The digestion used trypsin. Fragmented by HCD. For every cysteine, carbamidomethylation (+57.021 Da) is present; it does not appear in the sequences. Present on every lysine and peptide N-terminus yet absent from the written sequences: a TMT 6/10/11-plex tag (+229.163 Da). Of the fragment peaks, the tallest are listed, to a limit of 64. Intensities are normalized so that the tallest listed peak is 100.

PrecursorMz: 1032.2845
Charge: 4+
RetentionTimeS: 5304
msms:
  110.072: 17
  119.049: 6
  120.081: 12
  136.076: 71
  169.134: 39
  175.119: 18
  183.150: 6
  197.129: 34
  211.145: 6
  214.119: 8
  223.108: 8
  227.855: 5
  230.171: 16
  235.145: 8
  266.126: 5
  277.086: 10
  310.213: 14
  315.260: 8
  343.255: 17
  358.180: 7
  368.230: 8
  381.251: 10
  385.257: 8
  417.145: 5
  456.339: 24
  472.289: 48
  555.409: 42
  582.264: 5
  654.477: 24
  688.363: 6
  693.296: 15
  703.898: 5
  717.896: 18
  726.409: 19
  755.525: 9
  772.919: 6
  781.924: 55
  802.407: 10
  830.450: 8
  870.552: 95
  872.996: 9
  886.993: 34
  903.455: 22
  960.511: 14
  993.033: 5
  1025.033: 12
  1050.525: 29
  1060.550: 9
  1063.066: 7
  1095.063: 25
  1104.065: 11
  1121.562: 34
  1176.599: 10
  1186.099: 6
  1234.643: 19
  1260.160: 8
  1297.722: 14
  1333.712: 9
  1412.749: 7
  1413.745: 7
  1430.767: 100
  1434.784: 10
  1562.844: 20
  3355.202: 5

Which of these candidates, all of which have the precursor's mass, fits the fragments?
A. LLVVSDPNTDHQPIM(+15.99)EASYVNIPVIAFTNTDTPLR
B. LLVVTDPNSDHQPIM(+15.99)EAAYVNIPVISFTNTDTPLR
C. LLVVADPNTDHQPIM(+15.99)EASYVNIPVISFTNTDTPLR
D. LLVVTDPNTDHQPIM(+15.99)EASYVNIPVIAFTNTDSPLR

Answer: D
Matched ions (b and y): 6 for A, 9 for B, 7 for C and 28 for D.

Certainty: probable
Assignments: y13+ 1430.77 | b6+ 870.55 | Imm-Y 136.08 | b12++ 781.92 | y4+ 472.29 | b3+ 555.41 | int. PV-CO 169.13 | y10+ 1121.56 | b14++ 886.99 | int. PV 197.13 | y9+ 1050.53 | b18-H2O++ 1095.06 | b2+ 456.34 | b4+ 654.48 | y8+ 903.46 | b12+ 1562.84 | y11+ 1234.64 | b11++ 717.90 | y1+ 175.12 | b1+ 343.26 | Imm-H 110.07 | intact tag 230.17 | int. PNTDHQ 693.30 | int. IPV 310.21 | b10+ 1297.72 | b15++ 960.51 | Imm-F 120.08 | b16++ 1025.03 | b18++ 1104.07 | int. PVIA 381.25 | b11+ 1434.78 | b19-H2O++ 1176.60 | y7+ 802.41 | int. M(+15.99)E 277.09 | b5+ 755.53 | b17++ 1060.55 | y12+ 1333.71 | y3+ 385.26 | y3-NH3+ 368.23 | int. VN 214.12 | b13++ 830.45 | a1+ 315.26 | y13-NH3+ 1413.75 | int. PIM(+15.99) 358.18 | y13-H2O+ 1412.75 | b12-H2O++ 772.92 | int. PI 211.15 | int. PI-CO 183.15 | y6+ 688.36 | int. HQ 266.13